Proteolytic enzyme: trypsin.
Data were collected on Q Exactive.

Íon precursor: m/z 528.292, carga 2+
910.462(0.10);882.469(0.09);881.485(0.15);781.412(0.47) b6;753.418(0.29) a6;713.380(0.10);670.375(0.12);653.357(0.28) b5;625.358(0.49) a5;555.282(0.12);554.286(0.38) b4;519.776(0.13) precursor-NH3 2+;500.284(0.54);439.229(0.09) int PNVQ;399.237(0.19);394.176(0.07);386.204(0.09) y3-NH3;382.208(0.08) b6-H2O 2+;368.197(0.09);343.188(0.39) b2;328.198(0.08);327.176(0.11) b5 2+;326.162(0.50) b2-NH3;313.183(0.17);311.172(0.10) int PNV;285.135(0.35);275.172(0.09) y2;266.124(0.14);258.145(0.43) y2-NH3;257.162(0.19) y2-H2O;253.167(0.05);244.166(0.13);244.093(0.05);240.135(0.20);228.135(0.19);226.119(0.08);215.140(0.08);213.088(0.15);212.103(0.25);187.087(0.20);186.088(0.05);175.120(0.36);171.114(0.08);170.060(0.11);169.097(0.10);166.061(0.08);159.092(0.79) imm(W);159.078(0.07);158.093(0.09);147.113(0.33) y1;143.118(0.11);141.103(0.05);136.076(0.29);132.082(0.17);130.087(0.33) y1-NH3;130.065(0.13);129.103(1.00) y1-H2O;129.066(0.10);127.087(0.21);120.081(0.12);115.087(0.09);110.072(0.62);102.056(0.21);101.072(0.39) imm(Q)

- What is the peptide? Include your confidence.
  WRPNVQQK
Est. probability: 99%

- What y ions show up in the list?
  y1 and y2.

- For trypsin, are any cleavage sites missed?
  None present.

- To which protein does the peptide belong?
  Large ribosomal subunit protein bL28m (mrpl24, Q7SC44), residues 119 to 126.

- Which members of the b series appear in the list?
  b2, b4, b5 and b6.